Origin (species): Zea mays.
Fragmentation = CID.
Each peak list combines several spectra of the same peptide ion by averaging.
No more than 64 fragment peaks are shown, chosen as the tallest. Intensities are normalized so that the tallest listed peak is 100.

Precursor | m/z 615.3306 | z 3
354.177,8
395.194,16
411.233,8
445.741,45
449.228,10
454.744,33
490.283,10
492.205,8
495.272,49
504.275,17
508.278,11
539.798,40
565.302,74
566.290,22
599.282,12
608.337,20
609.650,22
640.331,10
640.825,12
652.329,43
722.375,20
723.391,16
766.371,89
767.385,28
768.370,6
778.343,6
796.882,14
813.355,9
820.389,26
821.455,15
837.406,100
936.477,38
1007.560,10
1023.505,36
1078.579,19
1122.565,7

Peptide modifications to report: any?
The answer is no.

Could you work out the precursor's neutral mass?
First m/z − 1.00728, then × 3: 1842.970 Da.

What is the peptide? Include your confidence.
KQTHLNVSVANSGLYGR, 0.99

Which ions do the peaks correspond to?
y3 +YGR (395.194); y4 +L (508.278); y5 +G (565.302); y6 +S (652.329); y7 +N (766.371); y8 +A (837.406); y9 +V (936.477); y10 +S (1023.505); y11 +V (1122.565); b4 (495.272); b5 +L (608.337); b6 +N (722.375); b7 +V (821.455); b7++ (411.233); b8++ +S (454.744); b9 +V (1007.560); b9++ (504.275); b10 +A (1078.579); b10++ (539.798); b12++ +NS (640.331); y8-NH3 (820.389); b8-H2O++ (445.741); parent-NH3+++ (609.650); b12++ isotope (640.825); b6 isotope (723.391); y7 isotope (767.385)

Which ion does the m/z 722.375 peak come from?
The signal at m/z 722.375 corresponds to b6, namely the first 6 residues (KQTHLN), charge 1+.

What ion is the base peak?
m/z: 837.406 | Ion: y8 | Description: the last 8 residues (ANSGLYGR), charge 1+

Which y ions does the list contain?
y3, y4, y5, y6, y7, y8, y9, y10 and y11.